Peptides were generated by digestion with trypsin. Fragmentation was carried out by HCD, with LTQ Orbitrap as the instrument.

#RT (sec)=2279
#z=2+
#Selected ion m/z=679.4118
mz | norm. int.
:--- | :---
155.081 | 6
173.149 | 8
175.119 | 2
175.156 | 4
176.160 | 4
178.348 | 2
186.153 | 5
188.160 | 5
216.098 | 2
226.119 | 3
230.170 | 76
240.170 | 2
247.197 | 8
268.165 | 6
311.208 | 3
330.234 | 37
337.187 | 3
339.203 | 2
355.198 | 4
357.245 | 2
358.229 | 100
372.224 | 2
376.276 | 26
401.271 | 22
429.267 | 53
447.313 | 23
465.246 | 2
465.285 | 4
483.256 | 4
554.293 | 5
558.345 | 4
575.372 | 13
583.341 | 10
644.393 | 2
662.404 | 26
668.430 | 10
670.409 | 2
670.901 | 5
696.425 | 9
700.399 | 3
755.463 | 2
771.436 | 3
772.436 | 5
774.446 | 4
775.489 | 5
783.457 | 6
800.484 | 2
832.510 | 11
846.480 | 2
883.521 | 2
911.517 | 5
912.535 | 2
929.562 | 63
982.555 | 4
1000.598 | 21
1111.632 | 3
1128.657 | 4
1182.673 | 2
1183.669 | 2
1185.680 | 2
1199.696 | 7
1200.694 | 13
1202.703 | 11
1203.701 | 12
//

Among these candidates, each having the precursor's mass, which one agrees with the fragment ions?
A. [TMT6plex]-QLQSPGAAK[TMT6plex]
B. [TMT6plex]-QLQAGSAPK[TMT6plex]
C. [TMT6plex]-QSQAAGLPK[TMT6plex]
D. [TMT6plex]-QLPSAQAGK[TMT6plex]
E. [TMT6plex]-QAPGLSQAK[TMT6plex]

E, peptide [TMT6plex]-QAPGLSQAK[TMT6plex]. Compare the matched b and y ions: 8 for A, 5 for B, 4 for C, 4 for D and 16 for E.

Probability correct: 99%
Fragment ions: y1 376.276, y2 447.313, y3 575.372, y4 662.404, y5 775.489, y6 832.510, y7 929.562, y7^2+ 465.285, y8 1000.598, b1 358.229, b2 429.267, b4 583.341, b5 696.425, b6 783.457, b7 911.517, b8 982.555, y3-NH3 558.345, y4-H2O 644.393, y7-NH3 912.535, a1 330.234, a2 401.271, a5 668.430, a6 755.463, a7 883.521, precursor-H2O^2+ 670.409, precursor-NH3^2+ 670.901, int(PG) 155.081, int(SQ) 216.098, int(APG) 226.119, int(PGL) 268.165, int(APGL) 339.203, int(PGLS) 355.198, int(PGLSQ) 483.256, int(PGLSQA) 554.293, tag ion 230.170